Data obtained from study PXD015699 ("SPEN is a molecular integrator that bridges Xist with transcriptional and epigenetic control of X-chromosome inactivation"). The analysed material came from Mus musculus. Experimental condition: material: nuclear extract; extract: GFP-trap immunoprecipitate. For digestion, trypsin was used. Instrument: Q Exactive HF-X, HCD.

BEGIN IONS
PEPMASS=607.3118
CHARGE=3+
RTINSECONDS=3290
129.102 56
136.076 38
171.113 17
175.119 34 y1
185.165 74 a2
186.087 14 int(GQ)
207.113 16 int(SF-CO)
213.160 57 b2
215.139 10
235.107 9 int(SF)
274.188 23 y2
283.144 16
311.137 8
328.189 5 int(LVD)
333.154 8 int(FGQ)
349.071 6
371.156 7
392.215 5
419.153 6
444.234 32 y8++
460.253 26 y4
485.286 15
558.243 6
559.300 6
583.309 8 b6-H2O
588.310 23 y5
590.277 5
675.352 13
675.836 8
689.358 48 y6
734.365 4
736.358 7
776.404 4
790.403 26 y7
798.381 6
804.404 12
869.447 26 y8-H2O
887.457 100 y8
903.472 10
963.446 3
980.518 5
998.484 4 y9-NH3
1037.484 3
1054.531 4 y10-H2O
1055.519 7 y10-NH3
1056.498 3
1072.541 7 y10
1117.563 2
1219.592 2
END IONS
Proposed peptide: VLVDSSFGQPTTQGEVR
Probability correct: 99%
Other candidates: none close
Mods: none | Molecular formula: C78H126N22O28 | Theoretical neutral mass: 1818.9112 Da | Explained intensity: 66% | Bonds covered: 9 of 16 | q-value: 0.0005 | Neutral mass: 1818.914 Da | Stretches of unproven order: V1-L2, V3-F7, G8-Q9, G14-E15